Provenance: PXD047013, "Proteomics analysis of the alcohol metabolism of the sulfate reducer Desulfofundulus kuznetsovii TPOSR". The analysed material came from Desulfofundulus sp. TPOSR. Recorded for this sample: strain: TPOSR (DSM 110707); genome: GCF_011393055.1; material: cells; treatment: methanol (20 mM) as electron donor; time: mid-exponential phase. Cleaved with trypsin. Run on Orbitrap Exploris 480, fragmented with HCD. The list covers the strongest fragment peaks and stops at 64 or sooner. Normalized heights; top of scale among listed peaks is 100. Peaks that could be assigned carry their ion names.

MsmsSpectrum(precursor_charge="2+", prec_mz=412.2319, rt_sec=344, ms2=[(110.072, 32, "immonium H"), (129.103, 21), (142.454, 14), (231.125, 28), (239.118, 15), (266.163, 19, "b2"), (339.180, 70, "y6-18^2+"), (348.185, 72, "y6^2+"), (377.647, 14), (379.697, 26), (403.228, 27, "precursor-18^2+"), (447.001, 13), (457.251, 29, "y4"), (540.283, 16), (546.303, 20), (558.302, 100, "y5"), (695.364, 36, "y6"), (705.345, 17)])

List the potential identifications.
KHTGQPR (95%)

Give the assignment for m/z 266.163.
What appears at m/z 266.163 is b2, namely the first 2 residues (KH), charge 1+.

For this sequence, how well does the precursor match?
The calculated m/z equals 412.2303; accordingly, the error equals +3.9 ppm.

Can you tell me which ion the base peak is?
The peak at m/z 558.302 belongs to y5, i.e. the last 5 residues (TGQPR), charge 1+.